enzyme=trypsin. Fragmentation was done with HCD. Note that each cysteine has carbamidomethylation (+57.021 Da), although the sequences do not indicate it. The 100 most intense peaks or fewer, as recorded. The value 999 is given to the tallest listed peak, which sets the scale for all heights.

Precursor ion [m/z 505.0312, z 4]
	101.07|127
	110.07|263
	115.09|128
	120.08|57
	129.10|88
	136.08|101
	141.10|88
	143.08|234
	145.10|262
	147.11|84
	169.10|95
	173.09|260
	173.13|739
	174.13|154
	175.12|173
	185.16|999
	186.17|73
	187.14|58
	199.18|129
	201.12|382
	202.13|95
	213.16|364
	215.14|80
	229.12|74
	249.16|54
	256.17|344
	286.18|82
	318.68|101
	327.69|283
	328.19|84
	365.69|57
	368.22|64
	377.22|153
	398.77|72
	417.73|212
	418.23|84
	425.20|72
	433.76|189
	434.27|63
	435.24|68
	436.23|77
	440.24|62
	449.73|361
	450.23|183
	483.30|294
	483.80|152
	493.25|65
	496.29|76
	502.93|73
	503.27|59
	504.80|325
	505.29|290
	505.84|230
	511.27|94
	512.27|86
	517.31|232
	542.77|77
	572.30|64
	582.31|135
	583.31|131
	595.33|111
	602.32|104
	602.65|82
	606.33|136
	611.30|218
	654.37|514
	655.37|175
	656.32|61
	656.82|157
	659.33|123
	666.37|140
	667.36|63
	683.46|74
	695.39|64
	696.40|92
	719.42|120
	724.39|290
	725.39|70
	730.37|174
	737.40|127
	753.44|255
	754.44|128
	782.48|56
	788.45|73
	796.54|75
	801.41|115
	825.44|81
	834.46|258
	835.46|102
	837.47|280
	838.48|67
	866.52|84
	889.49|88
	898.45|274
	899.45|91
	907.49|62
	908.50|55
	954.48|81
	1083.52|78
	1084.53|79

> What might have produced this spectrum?
LVIGQHGLLSTPAASHIM(ox)R
Posterior probability: 99%
Lower-ranked matches: -

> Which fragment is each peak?
175.12 [y1] | 435.24 [y3] | 572.30 [y4] | 659.33 [y5] | 730.37 [y6] | 365.69 [y6²⁺] | 801.41 [y7] | 898.45 [y8] | 449.73 [y8²⁺] | 502.93 [y14³⁺] | 602.32 [y17³⁺] | 213.16 [b2] | 595.33 [y5-CH4SO] | 666.37 [y6-CH4SO] | 737.40 [y7-CH4SO] | 834.46 [y8-CH4SO] | 417.73 [y8-CH4SO²⁺] | 185.16 [a2] | 436.23 [internal IGQH] | 101.07 [Q immonium] | 110.07 [H immonium] | 186.17 [a2 iso1] | 418.23 [y8-CH4SO²⁺ iso1] | 450.23 [y8²⁺ iso1] | 503.27 [y14³⁺ iso1] | 835.46 [y8-CH4SO iso1]